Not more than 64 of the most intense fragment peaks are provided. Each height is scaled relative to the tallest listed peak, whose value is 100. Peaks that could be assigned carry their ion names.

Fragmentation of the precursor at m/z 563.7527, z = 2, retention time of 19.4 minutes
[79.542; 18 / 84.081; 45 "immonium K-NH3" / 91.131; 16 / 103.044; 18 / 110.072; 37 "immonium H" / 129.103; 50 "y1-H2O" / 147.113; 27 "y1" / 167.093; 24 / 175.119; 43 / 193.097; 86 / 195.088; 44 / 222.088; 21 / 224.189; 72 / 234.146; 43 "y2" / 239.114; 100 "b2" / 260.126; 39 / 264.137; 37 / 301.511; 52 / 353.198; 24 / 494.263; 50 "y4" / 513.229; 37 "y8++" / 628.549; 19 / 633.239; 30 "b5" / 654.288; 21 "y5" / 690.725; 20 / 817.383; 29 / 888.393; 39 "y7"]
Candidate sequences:
1) THAYC(cam)PYSK, probability 0.99
Molecular formula: C50H71N13O15S
Mass error: -0.4 ppm
Explained intensity: 46%
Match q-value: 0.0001
Protein: Organic hydroperoxide resistance protein (OGH68_29330, A0ABY6IH40)
Location: 117-125
Organism: Streptomyces peucetius
Neutral mass: 1125.491 Da
Residues the ladder does not order: A3-Y4, P6-Y7

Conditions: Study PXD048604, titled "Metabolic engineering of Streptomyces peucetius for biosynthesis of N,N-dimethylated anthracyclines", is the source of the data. Species of origin: Streptomyces peucetius subsp. caesius. The proteins were cleaved with trypsin. Setup: Q Exactive HF, HCD.